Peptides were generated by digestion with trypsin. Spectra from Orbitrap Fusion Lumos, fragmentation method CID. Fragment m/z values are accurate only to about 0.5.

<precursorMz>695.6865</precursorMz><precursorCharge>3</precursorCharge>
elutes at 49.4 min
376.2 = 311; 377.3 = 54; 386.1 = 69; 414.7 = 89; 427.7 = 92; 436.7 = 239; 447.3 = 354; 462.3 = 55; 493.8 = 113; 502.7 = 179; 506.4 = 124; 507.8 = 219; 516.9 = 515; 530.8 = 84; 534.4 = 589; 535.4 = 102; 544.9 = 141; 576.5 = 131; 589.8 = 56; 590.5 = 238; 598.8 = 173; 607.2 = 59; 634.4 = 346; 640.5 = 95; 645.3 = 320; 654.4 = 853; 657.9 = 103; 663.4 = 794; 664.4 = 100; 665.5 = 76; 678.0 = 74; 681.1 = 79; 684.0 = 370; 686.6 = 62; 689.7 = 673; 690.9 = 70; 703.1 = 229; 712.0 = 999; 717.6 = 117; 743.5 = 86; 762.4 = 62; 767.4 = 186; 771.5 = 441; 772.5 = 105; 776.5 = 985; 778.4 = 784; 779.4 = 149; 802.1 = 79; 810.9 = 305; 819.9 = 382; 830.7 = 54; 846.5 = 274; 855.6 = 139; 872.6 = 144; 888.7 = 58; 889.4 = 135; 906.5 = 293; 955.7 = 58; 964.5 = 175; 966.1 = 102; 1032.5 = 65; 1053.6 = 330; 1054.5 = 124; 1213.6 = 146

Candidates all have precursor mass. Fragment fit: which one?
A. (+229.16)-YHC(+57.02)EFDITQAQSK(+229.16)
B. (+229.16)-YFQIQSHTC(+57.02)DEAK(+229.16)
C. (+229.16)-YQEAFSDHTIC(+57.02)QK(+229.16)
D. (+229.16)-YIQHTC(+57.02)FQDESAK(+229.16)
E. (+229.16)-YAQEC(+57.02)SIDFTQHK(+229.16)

Candidate D.

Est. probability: 99%
Ion assignments: 712.0 b9²⁺, 776.5 b10²⁺, 654.4 b8²⁺, 663.4 y4, 778.4 y5, 689.7 parent-H2O³⁺, 534.4 y3, 516.9 b6²⁺, 771.5 b4, 819.9 b11²⁺, 447.3 y2, 634.4 b3, 1053.6 y7, 376.2 y1, 810.9 b11-H2O²⁺, 906.5 y6, 436.7 b5²⁺, 590.5 b7²⁺, 507.8 b6-H2O²⁺, 767.4 b10-H2O²⁺, 779.4 y5 iso1, 1213.6 y8, 872.6 b5, 855.6 b12²⁺ or b5-NH3, 889.4 y6-NH3, 506.4 b2, 1054.5 y7 iso1, 772.5 b4 iso1, 657.9 y9²⁺, 535.4 y3 iso1, 664.4 y4 iso1, 743.5 a4, 1032.5 b6, 607.2 y8²⁺, 377.3 y1 iso1